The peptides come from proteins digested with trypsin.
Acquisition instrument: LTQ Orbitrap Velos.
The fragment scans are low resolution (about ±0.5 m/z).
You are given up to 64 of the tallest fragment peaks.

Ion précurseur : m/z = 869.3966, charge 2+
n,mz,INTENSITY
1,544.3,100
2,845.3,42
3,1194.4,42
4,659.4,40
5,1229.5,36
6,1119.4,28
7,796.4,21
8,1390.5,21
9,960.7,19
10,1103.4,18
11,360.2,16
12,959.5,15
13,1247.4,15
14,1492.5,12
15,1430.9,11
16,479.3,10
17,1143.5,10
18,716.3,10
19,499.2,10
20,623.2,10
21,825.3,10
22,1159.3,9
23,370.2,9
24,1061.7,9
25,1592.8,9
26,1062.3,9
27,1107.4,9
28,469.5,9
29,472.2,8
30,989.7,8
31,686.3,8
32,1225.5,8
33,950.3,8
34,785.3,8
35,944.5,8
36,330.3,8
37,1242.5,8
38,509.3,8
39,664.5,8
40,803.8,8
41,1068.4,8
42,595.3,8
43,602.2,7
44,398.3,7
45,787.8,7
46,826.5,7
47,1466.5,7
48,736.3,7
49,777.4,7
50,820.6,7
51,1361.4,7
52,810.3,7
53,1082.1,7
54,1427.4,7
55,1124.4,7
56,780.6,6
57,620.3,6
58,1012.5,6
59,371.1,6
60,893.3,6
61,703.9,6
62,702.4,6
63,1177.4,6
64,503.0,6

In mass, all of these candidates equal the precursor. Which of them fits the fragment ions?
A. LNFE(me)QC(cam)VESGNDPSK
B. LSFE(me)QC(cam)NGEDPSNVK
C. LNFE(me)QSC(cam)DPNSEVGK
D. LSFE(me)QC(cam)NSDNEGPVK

B = LSFE(me)QC(cam)NGEDPSNVK. Count of matched b and y ions: 1 for A, 12 for B, 3 for C and 7 for D.

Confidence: 90%
Identified fragments:
360.2	y3 +NVK
544.3	y5 +PS
659.4	y6 +D
845.3	y8 +GE
959.5	y9 +N
1119.4	y10 +C(cam)
1247.4	y11 +Q
1390.5	y12 +E(me)
893.3	b7
950.3	b8 +G
1194.4	b10 +ED
1492.5	b13 +PSN
803.8	y14-H2O(2+)
330.3	b3-H2O
602.2	b5-NH3
1062.3	b9-NH3
1177.4	b10-NH3
1361.4	b12-NH3